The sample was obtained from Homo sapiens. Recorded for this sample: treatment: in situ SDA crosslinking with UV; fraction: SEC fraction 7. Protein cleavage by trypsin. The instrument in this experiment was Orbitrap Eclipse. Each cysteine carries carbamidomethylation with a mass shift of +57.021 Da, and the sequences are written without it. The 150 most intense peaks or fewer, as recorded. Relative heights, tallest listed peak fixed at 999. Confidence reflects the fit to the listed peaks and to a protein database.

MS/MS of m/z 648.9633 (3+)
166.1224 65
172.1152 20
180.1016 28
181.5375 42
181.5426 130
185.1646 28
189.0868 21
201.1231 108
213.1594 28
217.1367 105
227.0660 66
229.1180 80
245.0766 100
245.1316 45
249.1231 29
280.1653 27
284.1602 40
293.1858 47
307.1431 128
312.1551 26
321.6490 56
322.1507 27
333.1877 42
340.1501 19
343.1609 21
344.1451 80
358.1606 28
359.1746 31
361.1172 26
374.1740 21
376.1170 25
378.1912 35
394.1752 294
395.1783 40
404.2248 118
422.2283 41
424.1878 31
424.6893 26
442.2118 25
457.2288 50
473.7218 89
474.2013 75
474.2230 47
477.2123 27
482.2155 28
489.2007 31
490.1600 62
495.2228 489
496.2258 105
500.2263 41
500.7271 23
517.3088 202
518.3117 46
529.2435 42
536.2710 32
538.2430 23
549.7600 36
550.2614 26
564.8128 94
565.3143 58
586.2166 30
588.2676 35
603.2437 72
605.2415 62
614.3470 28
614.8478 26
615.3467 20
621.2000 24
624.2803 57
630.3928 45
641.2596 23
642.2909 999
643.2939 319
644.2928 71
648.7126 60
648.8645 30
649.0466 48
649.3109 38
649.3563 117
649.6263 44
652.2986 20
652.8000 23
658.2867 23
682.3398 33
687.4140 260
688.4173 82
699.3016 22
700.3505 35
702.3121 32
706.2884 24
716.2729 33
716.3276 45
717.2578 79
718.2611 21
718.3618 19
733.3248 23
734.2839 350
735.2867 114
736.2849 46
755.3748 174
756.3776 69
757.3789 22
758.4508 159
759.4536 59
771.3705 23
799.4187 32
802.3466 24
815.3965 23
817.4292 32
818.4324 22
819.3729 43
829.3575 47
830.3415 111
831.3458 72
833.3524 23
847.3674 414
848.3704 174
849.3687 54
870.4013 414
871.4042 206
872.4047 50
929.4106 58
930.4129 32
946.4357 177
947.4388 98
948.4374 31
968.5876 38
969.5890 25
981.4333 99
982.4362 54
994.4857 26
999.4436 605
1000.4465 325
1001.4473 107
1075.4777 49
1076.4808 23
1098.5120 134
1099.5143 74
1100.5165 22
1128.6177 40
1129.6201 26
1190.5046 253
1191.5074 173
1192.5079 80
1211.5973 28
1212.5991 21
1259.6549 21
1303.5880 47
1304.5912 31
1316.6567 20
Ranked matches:
- MLNDMELVEDIFTSCK | 99%
Calculated mass: 1943.8679 Da
Error: +0.1 ppm
Share of listed intensity explained: 74%
Cleavages seen: 13 of 15
Precursor neutral mass: 1943.868 Da
Specificity: one end was not made by the enzyme
Order not shown by the fragments: M1-L2, C15-K16
Fragment matches: 642.2909 y5, 999.4436 y8, 495.2228 y4, 847.3674 b7, 870.4013 y7, 734.2839 b6, 1000.4465 y8 isotope, 643.2939 y5 isotope, 394.1752 y3, 1190.5046 b10, 871.4042 y7 isotope, 946.4357 b8, 755.3748 y6, 848.3704 b7 isotope, 1191.5074 b10 isotope, 1098.5120 y9, 307.1431 y2, 735.2867 b6 isotope, 830.3415 b7-NH3, 201.1231 internal VE-CO, 1001.4473 y8 2nd isotope, 217.1367 a2, 496.2258 y4 isotope, 245.0766 internal ED, 981.4333 y8-H2O, 947.4388 b8 isotope, 344.1451 internal VED, 1192.5079 b10 2nd isotope, 229.1180 internal VE, 717.2578 b6-NH3, 474.2013 b4, 1099.5143 y9 isotope, 831.3458 b7-NH3 isotope, 644.2928 y5 2nd isotope, 756.3776 y6 isotope, 227.0660 internal ED-H2O, 490.1600 internal NDME, 605.2415 b5, 929.4106 b8-NH3, 624.2803 y5-H2O, 321.6490 y5++, 982.4362 y8-H2O isotope, 849.3687 b7 2nd isotope, 872.4047 y7 2nd isotope, 457.2288 internal LVED, 1075.4777 b9, 1303.5880 b11, 829.3575 b7-H2O, 736.2849 b6 2nd isotope, 245.1316 b2, 819.3729 a7, 500.2263 y8++, 395.1783 y3 isotope, 549.7600 y9++, 378.1912 y6++, 716.2729 b6-H2O, 930.4129 b8-NH3 isotope, 1304.5912 b11 isotope, 948.4374 b8 2nd isotope, 489.2007 internal DMEL, 359.1746 b3, 249.1231 internal FT, 358.1606 internal EDI, 213.1594 internal LV, 1211.5973 y10, 185.1646 internal LV-CO, 322.1507 y5++ isotope, 477.2123 y4-H2O, 361.1172 internal NDM, 550.2614 y9++ isotope, 376.1170 internal DME, 706.2884 a6, 500.7271 y8++ isotope, 1076.4808 b9 isotope, 1100.5165 y9 2nd isotope, 757.3789 y6 2nd isotope, 343.1609 internal LND, 718.2611 b6-NH3 isotope, 189.0868 internal TS, 374.1740 internal MEL, 1212.5991 y10 isotope, 340.1501 internal EDI-H2O